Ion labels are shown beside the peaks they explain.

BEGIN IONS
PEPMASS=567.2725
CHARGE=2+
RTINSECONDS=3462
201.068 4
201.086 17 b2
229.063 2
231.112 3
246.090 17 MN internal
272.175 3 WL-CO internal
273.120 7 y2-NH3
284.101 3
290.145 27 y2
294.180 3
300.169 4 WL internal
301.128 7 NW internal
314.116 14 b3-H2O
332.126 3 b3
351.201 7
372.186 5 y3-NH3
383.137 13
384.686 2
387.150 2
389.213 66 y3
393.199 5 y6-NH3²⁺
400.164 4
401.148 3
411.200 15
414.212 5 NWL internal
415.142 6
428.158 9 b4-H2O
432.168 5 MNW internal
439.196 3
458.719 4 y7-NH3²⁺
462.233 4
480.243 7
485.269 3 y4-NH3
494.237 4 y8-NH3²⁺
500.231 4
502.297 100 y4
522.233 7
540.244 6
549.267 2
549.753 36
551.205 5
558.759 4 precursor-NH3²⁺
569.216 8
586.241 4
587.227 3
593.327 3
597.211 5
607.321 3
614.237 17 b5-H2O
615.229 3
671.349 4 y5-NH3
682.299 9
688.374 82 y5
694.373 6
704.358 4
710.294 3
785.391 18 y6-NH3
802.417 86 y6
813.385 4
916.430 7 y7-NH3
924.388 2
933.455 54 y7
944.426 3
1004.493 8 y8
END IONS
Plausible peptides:
  EAMNWLVDR [very strong, 99%]
Modifications: none
Molecular formula: C49H76N14O15S
Error: -2.7 ppm
Intensity explained: 74%
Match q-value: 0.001
Order not fixed by the main ion series: D8-R9

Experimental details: Cell pellets washed in PBS, lysed in 5% SDS with DTT, alkylated with iodoacetamide, S-Trap digestion; nanoLC-MS/MS on Q Exactive HF-X; searched against closed MAGs in Proteome Discoverer. Sample details: organism: enrichment culture dominated by Candidatus Alkanivorans nitratireducens; material: enrichment culture cells; treatment: butane and nitrate; time: Phase 1 (nitrate reduction); setting: anaerobic bioreactor. Enzyme used for proteolysis: trypsin. Method used for fragmentation: HCD.